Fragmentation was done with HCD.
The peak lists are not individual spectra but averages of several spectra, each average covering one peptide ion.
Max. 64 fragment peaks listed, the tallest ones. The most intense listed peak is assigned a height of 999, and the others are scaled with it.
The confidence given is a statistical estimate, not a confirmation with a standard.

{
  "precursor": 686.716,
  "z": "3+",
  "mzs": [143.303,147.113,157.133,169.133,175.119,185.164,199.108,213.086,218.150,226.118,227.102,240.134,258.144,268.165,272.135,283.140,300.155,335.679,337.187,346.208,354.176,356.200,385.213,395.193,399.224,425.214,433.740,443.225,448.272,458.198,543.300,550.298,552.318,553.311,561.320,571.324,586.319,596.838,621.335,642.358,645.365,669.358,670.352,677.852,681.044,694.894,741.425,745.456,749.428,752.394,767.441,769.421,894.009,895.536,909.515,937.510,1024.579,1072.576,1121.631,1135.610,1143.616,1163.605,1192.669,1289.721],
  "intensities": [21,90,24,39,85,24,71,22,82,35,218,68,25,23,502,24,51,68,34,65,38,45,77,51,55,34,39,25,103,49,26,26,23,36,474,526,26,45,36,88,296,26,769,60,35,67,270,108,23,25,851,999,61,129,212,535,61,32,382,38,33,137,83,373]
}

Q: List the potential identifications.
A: RN(+0.98)GELVVPAPEKPVPQGAAK [0.99]

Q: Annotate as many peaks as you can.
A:
- y1, 147.113
- internal PE-CO, 199.108
- y2, 218.150
- internal PQ, 226.118
- internal PE, 227.102
- internal EK-H2O, 240.134
- internal EK, 258.144
- internal VPA, 268.165
- b2, 272.135
- internal PQG, 283.140
- internal GEL, 300.155
- b6++, 335.679
- y4, 346.208
- internal PQGA, 354.176
- b7++, 385.213
- internal PAPE, 395.193
- internal GELV, 399.224
- internal PQGAA, 425.214
- b8++, 433.740
- y9++, 448.272
- b4, 458.198
- internal PVPQGA, 550.298
- y11-H2O++, 552.318
- y11++, 561.320
- y6, 571.324
- y12++, 596.838
- a6, 642.358
- y13++, 645.365
- b6, 670.352
- prec-NH3+++, 681.044
- a7, 741.425
- b7-NH3, 752.394
- y8, 767.441
- b7, 769.421
- y18++, 894.009
- y9, 895.536
- a9, 909.515
- b9, 937.510
- y10, 1024.579
- y11, 1121.631
- a11, 1135.610
- b11, 1163.605
- y12, 1192.669
- y13, 1289.721